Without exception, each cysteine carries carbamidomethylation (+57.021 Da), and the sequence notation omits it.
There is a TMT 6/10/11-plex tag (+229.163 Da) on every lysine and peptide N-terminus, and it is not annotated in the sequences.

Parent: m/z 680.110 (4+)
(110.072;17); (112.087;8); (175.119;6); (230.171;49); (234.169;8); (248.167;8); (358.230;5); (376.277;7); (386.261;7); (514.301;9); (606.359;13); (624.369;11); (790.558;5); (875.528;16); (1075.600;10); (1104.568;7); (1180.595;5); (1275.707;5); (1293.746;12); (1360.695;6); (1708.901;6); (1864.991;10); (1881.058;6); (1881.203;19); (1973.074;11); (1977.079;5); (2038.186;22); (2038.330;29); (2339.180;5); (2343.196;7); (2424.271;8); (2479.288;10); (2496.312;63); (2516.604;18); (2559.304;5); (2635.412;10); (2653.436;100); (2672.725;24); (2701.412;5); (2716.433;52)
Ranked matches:
- QKMNDSM[+15.9949]DTSNKEEK | 80%
- QKM[+15.9949]NDSMDTSNKEEK | 10%
Protein match: Retinoblastoma-associated protein (RB1, P06400)
Precursor neutral mass: 2716.411 Da
Interpreted peaks under the best match:
(110.072;17) = ?; (112.087;8) = ?; (175.119;6) = ?; (230.171;49) = cleaved tag; (234.169;8) = ?; (248.167;8) = ?; (358.230;5) = b1; (376.277;7) = y1; (386.261;7) = ?; (514.301;9) = ?; (606.359;13) = ?; (624.369;11) = ?; (790.558;5) = ?; (875.528;16) = ?; (1075.600;10) = b5; (1104.568;7) = ?; (1180.595;5) = ?; (1275.707;5) = ?; (1293.746;12) = y7; (1360.695;6) = b8-CH4SO; (1708.901;6) = ?; (1864.991;10) = ?; (1881.058;6) = ?; (1881.203;19) = ?; (1973.074;11) = ?; (1977.079;5) = ?; (2038.186;22) = ?; (2038.330;29) = ?; (2339.180;5) = ?; (2343.196;7) = y14-NH3; (2424.271;8) = ?; (2479.288;10) = ?; (2496.312;63) = ?; (2516.604;18) = ?; (2559.304;5) = ?; (2635.412;10) = ?; (2653.436;100) = ?; (2672.725;24) = ?; (2701.412;5) = ?; (2716.433;52) = ?

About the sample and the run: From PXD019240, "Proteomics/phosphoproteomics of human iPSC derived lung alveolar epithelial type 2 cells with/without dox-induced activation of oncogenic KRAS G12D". Source species: Homo sapiens. Experimental condition: strain: iPSC line with NKX2-1 GFP and SFTPC tdTomato reporters; material: iPSC-derived alveolar epithelial type 2 cells; genotype: doxycycline-inducible KRAS G12D in AAVS1; extract: whole proteome; tmt mix: doxycycline vs vehicle. Digestion was done with trypsin. Tandem mass spectra were obtained on Q Exactive HF-X. Fragment peaks have been charge-reduced to 1+ wherever their charge could be determined.